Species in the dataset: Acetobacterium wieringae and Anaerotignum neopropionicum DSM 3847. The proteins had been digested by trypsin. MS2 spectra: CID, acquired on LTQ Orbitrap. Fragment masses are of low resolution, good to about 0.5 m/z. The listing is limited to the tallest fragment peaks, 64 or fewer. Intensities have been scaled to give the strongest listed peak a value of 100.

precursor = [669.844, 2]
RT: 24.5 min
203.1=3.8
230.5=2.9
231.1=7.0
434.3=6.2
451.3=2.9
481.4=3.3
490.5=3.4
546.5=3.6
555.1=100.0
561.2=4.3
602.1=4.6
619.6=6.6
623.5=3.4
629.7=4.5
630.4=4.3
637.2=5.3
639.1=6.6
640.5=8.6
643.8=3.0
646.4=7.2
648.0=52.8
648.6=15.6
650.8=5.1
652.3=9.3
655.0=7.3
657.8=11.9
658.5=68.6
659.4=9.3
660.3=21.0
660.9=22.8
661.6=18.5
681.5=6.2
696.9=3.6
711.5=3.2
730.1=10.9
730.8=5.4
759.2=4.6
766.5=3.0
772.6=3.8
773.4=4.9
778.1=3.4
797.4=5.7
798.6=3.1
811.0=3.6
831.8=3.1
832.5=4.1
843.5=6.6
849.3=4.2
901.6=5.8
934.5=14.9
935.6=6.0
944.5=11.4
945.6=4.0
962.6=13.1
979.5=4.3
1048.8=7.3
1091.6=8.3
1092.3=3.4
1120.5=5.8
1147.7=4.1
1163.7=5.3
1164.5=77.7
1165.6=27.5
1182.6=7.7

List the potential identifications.
TEFFRPALSDR, near certain, 99%

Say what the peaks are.
y9++ 555.1
b10 1164.5
y6 658.5
b10 M+1 1165.6
parent-H2O++ 660.9
a8 934.5
b8 962.6
b8-H2O or y8-NH3 944.5
y6 M+1 659.4
y6-H2O 640.5
y9-NH3 1091.6
b2 231.1
b5 681.5
y7-NH3 797.4
b10-NH3 1147.7
b7-NH3 832.5
a2 203.1
y4 490.5
y7-NH3 M+1 798.6

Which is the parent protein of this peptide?
Methyltransferase (mtgB, A0A1F2PLH1, Acetobacterium wieringae), residues 412 to 422.

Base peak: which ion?
Ion y9++ is the peak at m/z 555.1: the last 9 residues (FFRPALSDR), charge 2+.